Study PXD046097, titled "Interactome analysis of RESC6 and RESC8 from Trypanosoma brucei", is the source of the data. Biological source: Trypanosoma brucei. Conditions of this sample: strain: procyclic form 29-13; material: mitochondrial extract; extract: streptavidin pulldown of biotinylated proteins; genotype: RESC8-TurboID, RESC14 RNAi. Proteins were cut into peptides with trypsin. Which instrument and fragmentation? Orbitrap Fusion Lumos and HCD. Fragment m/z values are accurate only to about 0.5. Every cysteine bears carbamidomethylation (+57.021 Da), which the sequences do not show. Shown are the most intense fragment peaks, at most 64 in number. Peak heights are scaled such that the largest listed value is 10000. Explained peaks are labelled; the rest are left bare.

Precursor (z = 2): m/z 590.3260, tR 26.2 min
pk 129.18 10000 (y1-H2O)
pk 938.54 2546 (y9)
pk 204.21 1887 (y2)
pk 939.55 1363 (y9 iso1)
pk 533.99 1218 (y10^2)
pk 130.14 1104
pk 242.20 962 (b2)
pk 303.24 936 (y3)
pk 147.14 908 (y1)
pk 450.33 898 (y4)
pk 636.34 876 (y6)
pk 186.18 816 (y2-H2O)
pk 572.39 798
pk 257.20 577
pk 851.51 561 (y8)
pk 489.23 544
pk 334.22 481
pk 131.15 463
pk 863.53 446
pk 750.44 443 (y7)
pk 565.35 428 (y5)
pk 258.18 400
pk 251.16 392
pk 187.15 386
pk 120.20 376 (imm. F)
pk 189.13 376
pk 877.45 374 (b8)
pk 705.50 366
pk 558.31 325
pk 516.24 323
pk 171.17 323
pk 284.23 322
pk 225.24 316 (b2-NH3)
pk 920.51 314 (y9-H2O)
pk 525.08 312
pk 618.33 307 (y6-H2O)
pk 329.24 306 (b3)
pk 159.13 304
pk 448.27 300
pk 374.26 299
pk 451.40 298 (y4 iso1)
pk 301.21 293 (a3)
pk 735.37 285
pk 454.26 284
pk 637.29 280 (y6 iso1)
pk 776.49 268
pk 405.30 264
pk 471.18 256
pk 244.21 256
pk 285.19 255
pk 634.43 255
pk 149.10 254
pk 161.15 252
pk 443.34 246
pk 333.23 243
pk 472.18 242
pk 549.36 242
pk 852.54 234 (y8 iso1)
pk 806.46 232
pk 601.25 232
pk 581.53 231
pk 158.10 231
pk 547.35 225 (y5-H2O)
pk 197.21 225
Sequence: LKSTNADFVGK (very high, 99%)
Formula: C52H86N14O17; Theoretical neutral mass: 1178.6295 Da; Precursor error: +6.7 ppm; Matched intensity: 67%; Backbone bonds with an ion: 10 of 10; Species: Trypanosoma brucei; Precursor neutral mass: 1178.637 Da